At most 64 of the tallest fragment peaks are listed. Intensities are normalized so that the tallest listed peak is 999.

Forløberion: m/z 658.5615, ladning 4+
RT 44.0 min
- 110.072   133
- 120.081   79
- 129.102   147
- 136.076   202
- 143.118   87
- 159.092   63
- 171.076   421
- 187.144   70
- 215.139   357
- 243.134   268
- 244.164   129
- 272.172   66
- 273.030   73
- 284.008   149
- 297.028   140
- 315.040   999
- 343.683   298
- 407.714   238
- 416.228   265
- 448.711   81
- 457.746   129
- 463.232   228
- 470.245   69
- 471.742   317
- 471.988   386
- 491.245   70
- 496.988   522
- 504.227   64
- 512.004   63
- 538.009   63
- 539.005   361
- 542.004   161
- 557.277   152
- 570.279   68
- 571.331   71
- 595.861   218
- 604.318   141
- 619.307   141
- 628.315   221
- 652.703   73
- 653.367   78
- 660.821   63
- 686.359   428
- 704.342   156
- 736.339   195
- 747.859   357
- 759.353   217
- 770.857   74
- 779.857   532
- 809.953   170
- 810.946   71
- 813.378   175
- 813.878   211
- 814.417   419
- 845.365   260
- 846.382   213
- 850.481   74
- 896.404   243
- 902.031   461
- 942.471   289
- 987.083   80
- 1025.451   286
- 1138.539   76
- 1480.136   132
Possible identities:
  PLRGFDQQMSSM[Oxidation]VIEHMASHGTR (0.99)
Molecular formula: C109H175N35O35S3
Theoretical neutral mass: 2630.2152 Da
Precursor error: +0.6 ppm
Intensity explained: 41%
Cleavages seen: 14 of 22
Taxon: Homo sapiens
Order not fixed by the main ion series: P1-F5, S11-M12, H20-R23
Explained peaks:
- 110.072   133 immonium H
- 120.081   79 immonium F
- 129.102   147 n/a
- 136.076   202 n/a
- 143.118   87 n/a
- 159.092   63 n/a
- 171.076   421 n/a
- 187.144   70 n/a
- 215.139   357 n/a
- 243.134   268 n/a
- 244.164   129 n/a
- 272.172   66 n/a
- 273.030   73 n/a
- 284.008   149 n/a
- 297.028   140 n/a
- 315.040   999 n/a
- 343.683   298 b6++
- 407.714   238 b7++
- 416.228   265 n/a
- 448.711   81 y8++
- 457.746   129 n/a
- 463.232   228 b8-NH3++
- 470.245   69 y4
- 471.742   317 b8++
- 471.988   386 n/a
- 491.245   70 n/a
- 496.988   522 n/a
- 504.227   64 y9-H2O++
- 512.004   63 n/a
- 538.009   63 n/a
- 539.005   361 n/a
- 542.004   161 n/a
- 557.277   152 y5
- 570.279   68 n/a
- 571.331   71 b5
- 595.861   218 n/a
- 604.318   141 n/a
- 619.307   141 y11++
- 628.315   221 y6
- 652.703   73 n/a
- 653.367   78 n/a
- 660.821   63 n/a
- 686.359   428 b6
- 704.342   156 y13-CH4SO++
- 736.339   195 y13++
- 747.859   357 y14-CH4SO++
- 759.353   217 y7
- 770.857   74 y14-H2O++
- 779.857   532 y14++
- 809.953   170 n/a
- 810.946   71 n/a
- 813.378   175 n/a
- 813.878   211 n/a
- 814.417   419 b7
- 845.365   260 n/a
- 846.382   213 n/a
- 850.481   74 n/a
- 896.404   243 y8
- 902.031   461 n/a
- 942.471   289 b8
- 987.083   80 n/a
- 1025.451   286 y9
- 1138.539   76 y10
- 1480.136   132 n/a

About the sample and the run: The sample was obtained from Homo sapiens. How were the ions fragmented? By HCD.